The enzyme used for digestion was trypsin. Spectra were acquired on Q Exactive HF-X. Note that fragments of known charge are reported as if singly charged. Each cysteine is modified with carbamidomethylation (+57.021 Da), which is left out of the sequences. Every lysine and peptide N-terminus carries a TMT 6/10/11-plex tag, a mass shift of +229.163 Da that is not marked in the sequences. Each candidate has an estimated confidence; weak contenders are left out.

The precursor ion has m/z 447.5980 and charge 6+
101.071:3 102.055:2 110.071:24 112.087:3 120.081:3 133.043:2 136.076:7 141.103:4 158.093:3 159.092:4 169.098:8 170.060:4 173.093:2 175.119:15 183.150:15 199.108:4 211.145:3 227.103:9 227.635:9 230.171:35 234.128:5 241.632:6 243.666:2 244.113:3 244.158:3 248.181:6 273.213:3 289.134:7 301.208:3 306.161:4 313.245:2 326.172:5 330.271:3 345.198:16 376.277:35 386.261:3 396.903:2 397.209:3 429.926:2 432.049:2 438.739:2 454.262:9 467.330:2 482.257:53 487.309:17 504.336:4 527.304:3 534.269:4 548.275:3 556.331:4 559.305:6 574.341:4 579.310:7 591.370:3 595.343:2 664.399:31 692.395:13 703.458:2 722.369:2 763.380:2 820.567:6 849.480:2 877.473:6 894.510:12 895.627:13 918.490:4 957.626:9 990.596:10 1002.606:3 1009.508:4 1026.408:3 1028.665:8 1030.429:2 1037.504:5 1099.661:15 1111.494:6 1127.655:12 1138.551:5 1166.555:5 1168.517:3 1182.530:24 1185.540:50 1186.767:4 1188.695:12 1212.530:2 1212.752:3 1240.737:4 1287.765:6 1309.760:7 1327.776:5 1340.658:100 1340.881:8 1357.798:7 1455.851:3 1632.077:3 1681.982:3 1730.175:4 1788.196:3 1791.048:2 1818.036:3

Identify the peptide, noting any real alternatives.
DHPLPEVAHVKHLSASQK
Probability: 99%

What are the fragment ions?
101.071  Q immonium
102.055  E immonium
110.071  H immonium
230.171  intact tag
241.632  b2^2
244.158  y2-17^2
326.172  int. PEV
345.198  b1
376.277  y1
397.209  int. PEVA
454.262  a2
482.257  b2
487.309  y2-17
504.336  y2
534.269  int. PEVAH
574.341  y3-17
579.310  b3
591.370  y3
664.399  a4
692.395  b4
918.490  b6
1681.982  b11